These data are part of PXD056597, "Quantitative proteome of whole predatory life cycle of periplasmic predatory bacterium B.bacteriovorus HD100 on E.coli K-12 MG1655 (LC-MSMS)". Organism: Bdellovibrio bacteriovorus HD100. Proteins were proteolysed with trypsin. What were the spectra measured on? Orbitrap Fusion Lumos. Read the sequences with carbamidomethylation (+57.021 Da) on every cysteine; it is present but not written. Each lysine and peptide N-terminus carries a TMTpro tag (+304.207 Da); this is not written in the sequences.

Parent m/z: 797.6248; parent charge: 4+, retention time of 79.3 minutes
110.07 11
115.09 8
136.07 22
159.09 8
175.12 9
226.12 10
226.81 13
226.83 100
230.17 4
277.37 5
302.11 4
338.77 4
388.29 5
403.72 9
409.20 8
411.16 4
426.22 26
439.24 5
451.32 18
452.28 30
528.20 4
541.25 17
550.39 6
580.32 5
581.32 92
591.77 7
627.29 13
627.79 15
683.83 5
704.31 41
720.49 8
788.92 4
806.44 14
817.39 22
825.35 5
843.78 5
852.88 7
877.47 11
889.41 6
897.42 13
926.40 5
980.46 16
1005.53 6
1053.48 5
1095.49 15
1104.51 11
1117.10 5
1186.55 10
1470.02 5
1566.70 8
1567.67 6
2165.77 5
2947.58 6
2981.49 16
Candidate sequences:
1) FEPQAQNYTTHGDLWDYLYDNHR | 0.99
Formula: C138[13C]7H200N36[15N]2O44
Theoretical neutral mass: 3186.4756 Da
Explained intensity: 55%
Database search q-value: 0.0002
Source protein: Zinc carboxypeptidase-related protein (Bd2418, Q6MKH4)
Protein's organism: Bdellovibrio bacteriovorus
Observed mass: 3186.470 Da
Order not shown by the fragments: P3-Q4, N7-H11, G12-D13, L14-W15, N21-H22
Annotated peaks: b2 581.32, y5 704.31, b1 452.28, y3 426.22, immonium Y 136.07, y6 817.39, y4 541.25, y7 980.46, y8 1095.49, b4 806.44, b13^2+ 897.42, b5 877.47, immonium H 110.07, b16^2+ 1104.51, internal PQ 226.12, y1 175.12, y6^2+ 409.20, immonium W 159.09, y12 1566.70, b6 1005.53, internal THGD 411.16, internal WD 302.11